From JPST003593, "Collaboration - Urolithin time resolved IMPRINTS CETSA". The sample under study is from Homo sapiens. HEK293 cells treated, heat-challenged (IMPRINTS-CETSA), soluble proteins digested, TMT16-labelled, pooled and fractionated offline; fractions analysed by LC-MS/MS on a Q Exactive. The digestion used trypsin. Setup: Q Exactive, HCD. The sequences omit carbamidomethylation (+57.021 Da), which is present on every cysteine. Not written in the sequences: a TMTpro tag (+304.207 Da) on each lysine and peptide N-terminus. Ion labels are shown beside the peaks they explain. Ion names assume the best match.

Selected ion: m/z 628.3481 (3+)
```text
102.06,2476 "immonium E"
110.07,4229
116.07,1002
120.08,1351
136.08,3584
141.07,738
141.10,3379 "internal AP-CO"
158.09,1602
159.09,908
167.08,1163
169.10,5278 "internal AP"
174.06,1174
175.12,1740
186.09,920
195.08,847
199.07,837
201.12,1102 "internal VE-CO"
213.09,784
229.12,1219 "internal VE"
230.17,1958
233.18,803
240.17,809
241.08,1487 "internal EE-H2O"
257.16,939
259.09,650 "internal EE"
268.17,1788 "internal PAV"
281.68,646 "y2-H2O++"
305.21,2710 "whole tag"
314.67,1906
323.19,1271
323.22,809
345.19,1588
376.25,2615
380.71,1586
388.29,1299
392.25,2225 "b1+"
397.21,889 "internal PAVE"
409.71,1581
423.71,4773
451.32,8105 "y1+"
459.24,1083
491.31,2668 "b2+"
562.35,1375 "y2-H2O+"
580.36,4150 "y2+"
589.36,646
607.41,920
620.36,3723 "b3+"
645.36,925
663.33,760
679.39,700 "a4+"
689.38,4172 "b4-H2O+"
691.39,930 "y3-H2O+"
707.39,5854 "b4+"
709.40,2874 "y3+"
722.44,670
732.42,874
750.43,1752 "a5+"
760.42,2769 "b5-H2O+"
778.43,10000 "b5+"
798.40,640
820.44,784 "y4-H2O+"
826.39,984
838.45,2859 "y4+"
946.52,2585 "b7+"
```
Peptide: SVESAPAVEEEK, confident
Modified residues: only the fixed ones | Elemental formula: C69[13C]14H137N15[15N]4O29 | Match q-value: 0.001